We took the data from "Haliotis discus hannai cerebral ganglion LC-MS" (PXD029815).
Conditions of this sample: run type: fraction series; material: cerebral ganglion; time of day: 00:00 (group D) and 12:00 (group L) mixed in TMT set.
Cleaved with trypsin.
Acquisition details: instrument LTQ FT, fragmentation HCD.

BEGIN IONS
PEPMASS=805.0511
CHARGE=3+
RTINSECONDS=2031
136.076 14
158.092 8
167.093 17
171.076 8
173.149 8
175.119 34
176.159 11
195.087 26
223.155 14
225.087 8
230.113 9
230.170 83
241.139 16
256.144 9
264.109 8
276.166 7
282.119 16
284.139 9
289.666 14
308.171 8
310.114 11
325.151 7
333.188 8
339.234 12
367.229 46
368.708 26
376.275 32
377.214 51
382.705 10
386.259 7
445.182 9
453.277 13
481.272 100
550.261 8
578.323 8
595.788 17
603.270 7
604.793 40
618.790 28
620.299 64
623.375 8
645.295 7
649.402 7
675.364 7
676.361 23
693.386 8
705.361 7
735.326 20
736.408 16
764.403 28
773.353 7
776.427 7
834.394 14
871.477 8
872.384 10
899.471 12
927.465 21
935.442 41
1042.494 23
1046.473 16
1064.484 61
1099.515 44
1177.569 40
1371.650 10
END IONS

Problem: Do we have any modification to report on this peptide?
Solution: The answer is yes: a TMT 6/10/11-plex tag on the N-terminus and deamidation on N6.

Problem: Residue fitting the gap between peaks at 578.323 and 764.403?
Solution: Spacing 186.080 -> tryptophan (W), residue mass 186.079.

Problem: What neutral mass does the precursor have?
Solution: It comes to 2412.131 Da, via (m/z − 1.00728) × 3.

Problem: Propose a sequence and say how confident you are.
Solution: [TMT6plex]-HNPWYN[Deamidated]GHIETVDQDTTR - 99%

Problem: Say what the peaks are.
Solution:
imm(Y)	136.076
y1-NH3+	158.092
int(GH-CO)	167.093
y1+	175.119
int(GH)	195.087
tag ion	230.170
b2++	241.139
int(PW-CO)	256.144
y2+	276.166
int(PW)	284.139
b3++	289.666
int(GHI)	308.171
int(N[Deamidated]GH)	310.114
a1+	339.234
b1+	367.229
y3+	377.214
b4++	382.705
a2+	453.277
b2+	481.272
b7++	550.261
b3+	578.323
y5-NH3+	603.270
b8++	618.790
y5+	620.299
y6+	735.326
a4+	736.408
b4+	764.403
y7+	834.394
a5+	899.471
b5+	927.465
y8+	935.442
b6+	1042.494
y9-H2O+	1046.473
y9+	1064.484
b7+	1099.515
y10+	1177.569
y12+	1371.650

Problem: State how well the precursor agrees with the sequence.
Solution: The expected m/z is 805.0505, making the error +0.7 ppm.